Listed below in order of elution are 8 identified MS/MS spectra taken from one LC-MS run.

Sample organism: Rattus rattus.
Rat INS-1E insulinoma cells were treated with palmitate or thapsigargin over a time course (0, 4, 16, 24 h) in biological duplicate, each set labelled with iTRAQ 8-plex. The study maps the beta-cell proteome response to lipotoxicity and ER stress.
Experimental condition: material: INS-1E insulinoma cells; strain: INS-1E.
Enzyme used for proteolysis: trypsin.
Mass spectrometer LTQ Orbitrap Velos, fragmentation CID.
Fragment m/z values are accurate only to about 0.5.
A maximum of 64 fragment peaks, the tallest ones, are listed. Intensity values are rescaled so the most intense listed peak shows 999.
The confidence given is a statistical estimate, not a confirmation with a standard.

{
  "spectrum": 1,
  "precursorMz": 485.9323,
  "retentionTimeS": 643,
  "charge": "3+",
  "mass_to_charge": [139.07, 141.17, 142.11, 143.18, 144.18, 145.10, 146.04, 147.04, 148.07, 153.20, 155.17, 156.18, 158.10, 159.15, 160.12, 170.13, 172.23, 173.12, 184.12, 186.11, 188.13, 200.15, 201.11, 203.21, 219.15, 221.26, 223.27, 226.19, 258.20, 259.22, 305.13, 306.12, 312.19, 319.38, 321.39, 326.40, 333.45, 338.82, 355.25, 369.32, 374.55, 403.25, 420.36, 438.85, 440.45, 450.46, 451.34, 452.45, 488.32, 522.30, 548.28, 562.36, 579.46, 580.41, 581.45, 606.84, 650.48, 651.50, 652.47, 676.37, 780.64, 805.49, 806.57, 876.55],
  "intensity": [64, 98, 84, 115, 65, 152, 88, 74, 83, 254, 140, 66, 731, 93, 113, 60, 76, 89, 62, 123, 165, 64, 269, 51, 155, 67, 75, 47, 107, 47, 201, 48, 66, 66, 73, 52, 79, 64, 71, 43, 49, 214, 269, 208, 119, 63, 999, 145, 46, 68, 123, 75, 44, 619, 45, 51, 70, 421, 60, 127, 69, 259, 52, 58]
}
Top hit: (itraq8)-DQQEAEK(itraq8), 0.99
PTMs: an iTRAQ 8-plex tag on the N-terminus and an iTRAQ 8-plex tag on K7; Precursor neutral mass: 1454.775 Da
Peaks accounted for: 451.34 (y1) | 226.19 (y1^2) | 580.41 (y2) | 651.50 (y3) | 420.36 (b1) | 548.28 (b2) | 676.37 (b3) | 805.49 (b4) | 403.25 (b4^2) | 876.55 (b5) | 438.85 (b5^2) | 562.36 (y2-H2O) | 452.45 (y1 iso1) | 581.45 (y2 iso1) | 652.47 (y3 iso1) | 806.57 (b4 iso1)

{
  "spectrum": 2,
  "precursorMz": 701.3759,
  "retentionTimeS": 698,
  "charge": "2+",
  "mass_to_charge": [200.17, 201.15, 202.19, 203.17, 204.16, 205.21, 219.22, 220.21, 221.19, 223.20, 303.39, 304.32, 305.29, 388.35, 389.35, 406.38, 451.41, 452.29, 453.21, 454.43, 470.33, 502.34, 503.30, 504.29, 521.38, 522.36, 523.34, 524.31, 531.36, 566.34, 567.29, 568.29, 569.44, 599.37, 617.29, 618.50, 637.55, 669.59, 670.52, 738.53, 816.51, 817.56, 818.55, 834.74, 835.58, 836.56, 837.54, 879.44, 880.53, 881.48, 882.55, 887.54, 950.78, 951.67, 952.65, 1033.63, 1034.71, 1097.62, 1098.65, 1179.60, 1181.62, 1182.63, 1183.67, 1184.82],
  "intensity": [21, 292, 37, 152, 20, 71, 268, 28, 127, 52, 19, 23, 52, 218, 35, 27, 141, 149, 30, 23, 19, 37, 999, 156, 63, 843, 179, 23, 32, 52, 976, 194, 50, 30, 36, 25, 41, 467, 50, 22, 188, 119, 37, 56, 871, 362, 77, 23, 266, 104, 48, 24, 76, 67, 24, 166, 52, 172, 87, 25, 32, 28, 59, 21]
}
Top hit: (itraq8)-M(ox)DPTDAK(itraq8), 0.99
PTMs: an iTRAQ 8-plex tag on the N-terminus, oxidation on M1 and an iTRAQ 8-plex tag on K7; Source protein: Hsp90 co-chaperone Cdc37 (Cdc37, Q63692); Precursor neutral mass: 1400.737 Da
Peaks accounted for: 451.41 (y1) | 522.36 (y2) | 637.55 (y3) | 738.53 (y4) | 835.58 (y5) | 452.29 (b1) | 567.29 (b2) | 880.53 (b5) | 453.21 (b1 iso1) | 523.34 (y2 iso1) | 568.29 (b2 iso1) | 836.56 (y5 iso1) | 881.48 (b5 iso1)

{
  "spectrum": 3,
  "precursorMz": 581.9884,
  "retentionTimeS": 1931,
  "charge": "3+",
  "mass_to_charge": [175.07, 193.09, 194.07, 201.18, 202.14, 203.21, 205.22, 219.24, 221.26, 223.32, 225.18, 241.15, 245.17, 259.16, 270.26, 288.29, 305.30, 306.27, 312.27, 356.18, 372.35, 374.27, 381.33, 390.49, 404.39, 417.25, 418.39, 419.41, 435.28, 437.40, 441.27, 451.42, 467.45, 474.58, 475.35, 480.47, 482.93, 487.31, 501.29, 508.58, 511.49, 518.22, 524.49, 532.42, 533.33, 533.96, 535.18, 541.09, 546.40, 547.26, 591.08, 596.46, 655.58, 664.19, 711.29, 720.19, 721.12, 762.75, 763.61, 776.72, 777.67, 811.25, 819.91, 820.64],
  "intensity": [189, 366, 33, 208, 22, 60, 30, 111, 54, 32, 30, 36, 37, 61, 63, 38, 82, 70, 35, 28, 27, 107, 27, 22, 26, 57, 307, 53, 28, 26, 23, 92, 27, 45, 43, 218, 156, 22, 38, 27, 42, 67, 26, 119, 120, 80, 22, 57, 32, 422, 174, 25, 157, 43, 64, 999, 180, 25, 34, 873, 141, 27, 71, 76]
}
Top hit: (itraq8)-LNK(itraq8)TDEEISS, 0.99
PTMs: an iTRAQ 8-plex tag on the N-terminus and an iTRAQ 8-plex tag on K3; Source protein: Syntaxin-binding protein 1 (Stxbp1, P61765); Precursor neutral mass: 1742.943 Da
Peaks accounted for: 193.09 (y2) | 435.28 (y4) | 418.39 (b1) | 532.42 (b2) | 482.93 (b3^2) | 533.33 (b4^2) | 591.08 (b5^2) | 655.58 (b6^2) | 720.19 (b7^2) | 776.72 (b8^2) | 175.07 (y2-H2O) | 547.26 (y5-NH3 or b9^3) | 419.41 (b1 iso1)

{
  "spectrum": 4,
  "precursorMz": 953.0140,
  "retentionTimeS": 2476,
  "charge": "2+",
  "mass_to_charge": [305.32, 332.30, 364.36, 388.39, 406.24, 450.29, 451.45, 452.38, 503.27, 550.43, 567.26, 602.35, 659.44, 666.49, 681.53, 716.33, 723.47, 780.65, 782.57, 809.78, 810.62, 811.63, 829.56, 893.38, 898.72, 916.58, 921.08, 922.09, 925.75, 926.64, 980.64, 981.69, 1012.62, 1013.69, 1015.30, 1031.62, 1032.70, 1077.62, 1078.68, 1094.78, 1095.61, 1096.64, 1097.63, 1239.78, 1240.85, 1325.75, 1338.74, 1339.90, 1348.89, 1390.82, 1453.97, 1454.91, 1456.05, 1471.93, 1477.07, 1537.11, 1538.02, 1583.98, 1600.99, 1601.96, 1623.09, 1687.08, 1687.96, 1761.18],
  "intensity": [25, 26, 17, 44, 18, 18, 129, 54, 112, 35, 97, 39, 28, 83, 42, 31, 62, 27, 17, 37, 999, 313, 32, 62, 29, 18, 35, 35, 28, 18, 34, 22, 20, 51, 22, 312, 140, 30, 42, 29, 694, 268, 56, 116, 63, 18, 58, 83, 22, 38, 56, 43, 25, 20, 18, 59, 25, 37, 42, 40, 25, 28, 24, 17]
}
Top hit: (itraq8)-M(ox)DVGGLSDPYVK(itraq8), 0.99
PTMs: an iTRAQ 8-plex tag on the N-terminus, oxidation on M1 and an iTRAQ 8-plex tag on K12; Precursor neutral mass: 1904.013 Da
Peaks accounted for: 451.45 (y1) | 550.43 (y2) | 810.62 (y4) | 925.75 (y5) | 1012.62 (y6) | 1239.78 (y9) | 1453.97 (y11) | 452.38 (b1) | 567.26 (b2) | 666.49 (b3) | 723.47 (b4) | 980.64 (b7) | 1095.61 (b8) | 1077.62 (b8-H2O) | 811.63 (y4 iso1) | 926.64 (y5 iso1) | 981.69 (b7 iso1) | 1096.64 (b8 iso1) | 1240.85 (y9 iso1)

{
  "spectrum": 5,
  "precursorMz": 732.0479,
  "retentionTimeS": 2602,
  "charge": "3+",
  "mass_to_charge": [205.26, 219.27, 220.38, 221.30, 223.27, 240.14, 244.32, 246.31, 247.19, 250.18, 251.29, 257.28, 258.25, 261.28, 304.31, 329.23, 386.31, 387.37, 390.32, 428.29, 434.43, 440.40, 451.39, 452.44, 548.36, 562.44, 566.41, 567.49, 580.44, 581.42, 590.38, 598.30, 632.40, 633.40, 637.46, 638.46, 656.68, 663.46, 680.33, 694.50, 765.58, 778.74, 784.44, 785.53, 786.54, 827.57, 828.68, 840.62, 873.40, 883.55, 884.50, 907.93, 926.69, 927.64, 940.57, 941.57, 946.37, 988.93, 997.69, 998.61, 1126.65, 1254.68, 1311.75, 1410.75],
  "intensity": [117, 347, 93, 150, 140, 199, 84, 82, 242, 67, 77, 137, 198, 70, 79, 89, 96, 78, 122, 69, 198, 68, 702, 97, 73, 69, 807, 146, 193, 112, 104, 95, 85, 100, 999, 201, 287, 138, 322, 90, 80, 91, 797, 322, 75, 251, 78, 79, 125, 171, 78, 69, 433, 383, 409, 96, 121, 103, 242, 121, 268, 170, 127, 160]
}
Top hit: (itraq8)-EM(ox)VFVAEQGVM(ox)ADK(itraq8), 0.99
PTMs: an iTRAQ 8-plex tag on the N-terminus, oxidation on M2, oxidation on M11 and an iTRAQ 8-plex tag on K14; Precursor neutral mass: 2193.122 Da
Peaks accounted for: 451.39 (y1) | 566.41 (y2) | 637.46 (y3) | 784.44 (y4) | 883.55 (y5) | 940.57 (y6) | 680.33 (b3) | 827.57 (b4) | 926.69 (b5) | 997.69 (b6) | 1126.65 (b7) | 1254.68 (b8) | 1311.75 (b9) | 656.68 (b9^2) | 1410.75 (b10) | 548.36 (y2-H2O) | 590.38 (y8-H2O^2) | 434.43 (b1 or y1-NH3) | 452.44 (y1 iso1) | 567.49 (y2 iso1) | 638.46 (y3 iso1) | 785.53 (y4 iso1) | 828.68 (b4 iso1) | 884.50 (y5 iso1) | 941.57 (y6 iso1) | 998.61 (b6 iso1)

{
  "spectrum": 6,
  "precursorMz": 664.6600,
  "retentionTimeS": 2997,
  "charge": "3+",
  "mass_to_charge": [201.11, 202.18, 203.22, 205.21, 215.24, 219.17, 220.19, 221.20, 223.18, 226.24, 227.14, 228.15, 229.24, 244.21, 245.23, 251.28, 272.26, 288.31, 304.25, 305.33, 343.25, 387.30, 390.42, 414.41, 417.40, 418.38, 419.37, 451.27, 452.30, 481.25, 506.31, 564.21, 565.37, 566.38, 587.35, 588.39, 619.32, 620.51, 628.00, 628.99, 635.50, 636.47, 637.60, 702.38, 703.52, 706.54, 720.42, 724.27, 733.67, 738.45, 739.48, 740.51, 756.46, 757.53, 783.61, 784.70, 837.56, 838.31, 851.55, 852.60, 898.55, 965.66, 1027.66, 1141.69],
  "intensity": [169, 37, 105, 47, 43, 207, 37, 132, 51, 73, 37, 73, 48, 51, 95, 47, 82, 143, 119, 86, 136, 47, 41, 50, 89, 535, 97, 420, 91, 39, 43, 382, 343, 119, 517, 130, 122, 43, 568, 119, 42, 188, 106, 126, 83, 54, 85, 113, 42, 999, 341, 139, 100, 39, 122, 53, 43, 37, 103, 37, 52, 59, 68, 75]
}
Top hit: (itraq8)-IFAM(ox)DENLSSIM(ox)ER, 0.99
PTMs: an iTRAQ 8-plex tag on the N-terminus, oxidation on M4 and oxidation on M12; Source protein: Ubiquitin carboxyl-terminal hydrolase 15 (Usp15, Q9R085); Precursor neutral mass: 1990.958 Da
Peaks accounted for: 304.25 (y2) | 451.27 (y3) | 226.24 (y3^2) | 564.21 (y4) | 738.45 (y6) | 851.55 (y7) | 965.66 (y8) | 418.38 (b1) | 636.47 (b3) | 783.61 (b4) | 898.55 (b5) | 1027.66 (b6) | 1141.69 (b7) | 628.00 (b8^2) | 720.42 (y6-H2O) | 417.40 (y7-H2O^2) | 390.42 (a1) | 419.37 (b1 iso1) | 452.30 (y3 iso1) | 739.48 (y6 iso1) | 784.70 (b4 iso1) | 852.60 (y7 iso1)

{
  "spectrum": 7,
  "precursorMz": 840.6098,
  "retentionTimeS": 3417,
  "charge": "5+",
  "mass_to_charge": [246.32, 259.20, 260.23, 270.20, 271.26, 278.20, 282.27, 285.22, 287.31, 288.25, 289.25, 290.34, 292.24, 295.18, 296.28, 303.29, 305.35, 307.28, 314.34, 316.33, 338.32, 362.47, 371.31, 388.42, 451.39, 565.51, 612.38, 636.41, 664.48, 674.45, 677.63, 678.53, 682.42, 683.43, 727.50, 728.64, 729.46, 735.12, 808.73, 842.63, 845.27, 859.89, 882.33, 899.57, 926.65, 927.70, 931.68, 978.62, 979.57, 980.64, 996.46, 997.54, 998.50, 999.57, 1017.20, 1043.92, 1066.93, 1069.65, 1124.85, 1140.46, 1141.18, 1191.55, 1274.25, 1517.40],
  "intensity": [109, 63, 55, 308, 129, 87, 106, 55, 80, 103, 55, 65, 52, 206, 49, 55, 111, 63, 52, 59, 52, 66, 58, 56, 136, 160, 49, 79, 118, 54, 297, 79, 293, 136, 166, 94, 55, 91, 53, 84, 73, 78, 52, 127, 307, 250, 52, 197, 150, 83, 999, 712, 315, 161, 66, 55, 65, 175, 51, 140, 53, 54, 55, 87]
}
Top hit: (itraq8)-ETFPFPTTLDIDK(itraq8)LHESEEAFM(ox)PGDTC(cam)QYR, 0.90
PTMs: an iTRAQ 8-plex tag on the N-terminus, an iTRAQ 8-plex tag on K13, oxidation on M22 and carbamidomethylation on C27; Source protein: Small membrane A-kinase anchor protein (C9h2orf88, A0ABK0LCK5); Precursor neutral mass: 4198.013 Da
Peaks accounted for: 338.32 (y2) | 727.50 (y5) | 842.63 (y6) | 899.57 (y7) | 996.46 (y8) | 1043.92 (y17^2) | 1141.18 (y26^3) | 682.42 (b3) | 926.65 (b5) | 1124.85 (b7) | 664.48 (b3-H2O) | 683.43 (b3 iso1) | 728.64 (y5 iso1) | 997.54 (y8 iso1)

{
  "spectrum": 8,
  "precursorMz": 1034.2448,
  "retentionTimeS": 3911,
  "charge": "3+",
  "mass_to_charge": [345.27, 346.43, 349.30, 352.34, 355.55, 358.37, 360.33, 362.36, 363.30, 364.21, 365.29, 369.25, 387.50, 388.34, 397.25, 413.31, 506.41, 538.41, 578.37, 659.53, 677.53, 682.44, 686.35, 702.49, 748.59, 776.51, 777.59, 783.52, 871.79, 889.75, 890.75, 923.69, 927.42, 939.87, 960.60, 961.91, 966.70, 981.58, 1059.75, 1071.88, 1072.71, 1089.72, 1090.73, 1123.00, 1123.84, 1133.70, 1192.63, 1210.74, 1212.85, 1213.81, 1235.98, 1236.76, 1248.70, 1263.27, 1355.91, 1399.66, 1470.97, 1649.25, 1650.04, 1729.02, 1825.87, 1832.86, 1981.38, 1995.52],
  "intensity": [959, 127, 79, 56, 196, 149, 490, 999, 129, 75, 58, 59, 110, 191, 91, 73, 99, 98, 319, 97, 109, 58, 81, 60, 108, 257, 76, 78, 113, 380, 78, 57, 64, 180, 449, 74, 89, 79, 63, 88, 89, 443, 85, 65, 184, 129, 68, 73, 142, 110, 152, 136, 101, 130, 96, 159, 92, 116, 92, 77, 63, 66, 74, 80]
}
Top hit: (itraq8)-TGDVVLAEPADFESLLLSRPVLEGLR, 0.90
PTMs: an iTRAQ 8-plex tag on the N-terminus; Source protein: Probable ATP-dependent RNA helicase DDX20 (Ddx20, F1MAM8); Precursor neutral mass: 3099.713 Da
Peaks accounted for: 345.27 (y3) | 686.35 (y6) | 783.52 (y7) | 1729.02 (y15) | 1212.85 (y22^2) | 578.37 (b3) | 677.53 (b4) | 776.51 (b5) | 889.75 (b6) | 960.60 (b7) | 1089.72 (b8) | 981.58 (b16^2) | 659.53 (b4-H2O) | 1248.70 (b21-H2O^2) | 748.59 (a5) | 1072.71 (b18-H2O^2 or b8-NH3) | 777.59 (b5 iso1) | 890.75 (b6 iso1) | 1090.73 (b8 iso1)